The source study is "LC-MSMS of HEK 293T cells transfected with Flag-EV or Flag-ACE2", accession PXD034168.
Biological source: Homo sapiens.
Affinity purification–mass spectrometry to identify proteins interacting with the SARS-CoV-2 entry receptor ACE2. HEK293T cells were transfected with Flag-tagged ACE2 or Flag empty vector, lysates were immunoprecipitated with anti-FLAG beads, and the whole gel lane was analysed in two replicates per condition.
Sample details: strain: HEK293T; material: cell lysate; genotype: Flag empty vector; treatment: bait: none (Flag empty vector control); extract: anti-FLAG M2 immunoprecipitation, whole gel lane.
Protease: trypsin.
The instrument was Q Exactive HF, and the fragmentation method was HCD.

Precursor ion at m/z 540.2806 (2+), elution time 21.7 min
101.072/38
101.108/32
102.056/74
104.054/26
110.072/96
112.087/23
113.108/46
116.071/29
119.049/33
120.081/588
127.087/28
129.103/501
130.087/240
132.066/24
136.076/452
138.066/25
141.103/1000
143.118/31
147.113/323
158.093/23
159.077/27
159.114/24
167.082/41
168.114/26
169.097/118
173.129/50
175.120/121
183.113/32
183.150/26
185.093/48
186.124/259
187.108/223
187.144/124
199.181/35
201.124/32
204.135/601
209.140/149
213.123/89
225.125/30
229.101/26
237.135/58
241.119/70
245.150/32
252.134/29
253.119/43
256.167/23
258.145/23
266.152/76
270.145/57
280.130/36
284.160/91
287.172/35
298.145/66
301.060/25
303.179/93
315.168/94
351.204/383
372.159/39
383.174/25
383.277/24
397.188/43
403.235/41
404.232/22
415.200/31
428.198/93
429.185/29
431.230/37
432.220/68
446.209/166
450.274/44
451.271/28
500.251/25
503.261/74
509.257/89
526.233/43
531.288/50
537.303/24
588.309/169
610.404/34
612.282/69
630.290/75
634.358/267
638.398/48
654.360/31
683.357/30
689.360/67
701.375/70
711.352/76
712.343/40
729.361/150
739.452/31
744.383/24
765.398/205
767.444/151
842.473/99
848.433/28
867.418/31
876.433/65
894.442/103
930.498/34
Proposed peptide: [+57.0215]-KEMPSVFGK
Confidence: 0.60
Next best: K[+57.0215]EMPSVFGK (0.30)
Localization is not certain.
Precursor neutral mass: 1078.547 Da
Peak annotations (first sequence): 204.135 [y2] | 120.081 [imm F] | 129.103 [y1-H2O] | 351.204 [y3] | 147.113 [y1] | 634.358 [y6] | 186.124 [b1] | 130.087 [y1-NH3] | 187.108 [y2-NH3] | 765.398 [y7] | 446.209 [b3] | 729.361 [b6] | 894.442 [y8] | 315.168 [b2] | 428.198 [b3-H2O] | 284.160 [int PSV] | 266.152 [int PSV-H2O] | 711.352 [b6-H2O] | 630.290 [b5] | 102.056 [imm E] | 612.282 [b5-H2O] | 298.145 [b2-NH3] | 876.433 [b7] | 185.093 [int PS] | 450.274 [y4] | 526.233 [b4-NH3] | 167.082 [int PS-H2O] | 712.343 [b6-NH3] | 431.230 [int PSVF] | 287.172 [a2] | 101.108 [imm K] | 415.200 [int MPSV] | 429.185 [b3-NH3] | 848.433 [a7] | 229.101 [int MP] | 104.054 [imm M] | 537.303 [y5]